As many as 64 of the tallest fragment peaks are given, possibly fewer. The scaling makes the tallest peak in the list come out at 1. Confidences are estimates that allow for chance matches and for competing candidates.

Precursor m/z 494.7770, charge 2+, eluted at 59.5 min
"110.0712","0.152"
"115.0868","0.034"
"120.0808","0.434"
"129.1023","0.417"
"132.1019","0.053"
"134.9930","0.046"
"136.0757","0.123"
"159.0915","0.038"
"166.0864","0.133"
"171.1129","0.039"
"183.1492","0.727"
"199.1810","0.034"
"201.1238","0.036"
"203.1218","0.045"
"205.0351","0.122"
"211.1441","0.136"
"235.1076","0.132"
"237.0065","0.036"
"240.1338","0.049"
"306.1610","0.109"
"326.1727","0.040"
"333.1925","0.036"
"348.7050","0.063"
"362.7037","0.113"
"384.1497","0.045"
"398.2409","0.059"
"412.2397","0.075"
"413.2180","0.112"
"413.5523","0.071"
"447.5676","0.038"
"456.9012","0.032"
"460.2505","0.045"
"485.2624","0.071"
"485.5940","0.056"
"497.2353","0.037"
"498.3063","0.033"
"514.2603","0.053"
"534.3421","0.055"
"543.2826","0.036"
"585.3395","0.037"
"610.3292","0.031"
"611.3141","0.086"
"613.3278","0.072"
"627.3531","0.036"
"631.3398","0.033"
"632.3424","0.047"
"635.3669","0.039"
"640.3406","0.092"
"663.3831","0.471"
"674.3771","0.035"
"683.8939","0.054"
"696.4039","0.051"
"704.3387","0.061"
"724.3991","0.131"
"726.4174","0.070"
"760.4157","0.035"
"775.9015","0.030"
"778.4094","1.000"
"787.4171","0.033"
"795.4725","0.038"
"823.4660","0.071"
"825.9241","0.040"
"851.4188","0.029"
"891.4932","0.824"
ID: PLDERIVF
Chance of being right: 0.99
Other candidates: nothing close
Modifications: none | Monoisotopic mass: 987.5389 Da | Cleavages seen: 7 of 7 | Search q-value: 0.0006 | Source protein: Protein Niban 2 (NIBAN2, Q96TA1) | Location: 64-71 | Species: Homo sapiens | Residues the ladder does not order: none
Assignments:
y1+ +F 166.09
y4+ +RIV 534.34
y5+ +E 663.38
y6+ +D 778.41
y7+ +L 891.49
b2+ +PL 211.14
b3+ +D 326.17
b5+ +ER 611.31
b5++ 306.16
b6+ +I 724.40
b6++ 362.70
b7+ +V 823.47
b7++ 412.24
a2+ 183.15
a6+ 696.40
a7+ 795.47
internal ERIV 498.31
internal LDER 514.26
imm F 120.08

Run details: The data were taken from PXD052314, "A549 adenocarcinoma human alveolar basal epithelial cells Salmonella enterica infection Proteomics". Species in the dataset: Escherichia coli and Homo sapiens. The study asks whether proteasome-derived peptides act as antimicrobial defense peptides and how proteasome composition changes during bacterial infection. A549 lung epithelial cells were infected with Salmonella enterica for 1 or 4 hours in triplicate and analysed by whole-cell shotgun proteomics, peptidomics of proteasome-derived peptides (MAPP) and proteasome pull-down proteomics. A549 cells infected with Salmonella enterica; MAPP proteasome-peptide isolation, proteasome pull-down and whole-cell extract; trypsin digestion for shotgun; label-free LC-MS/MS on Orbitrap Exploris 480. Recorded for this sample: strain: A549; material: cells. Protease digestion: not performed. Instrument = Orbitrap Exploris 480; fragmentation = HCD.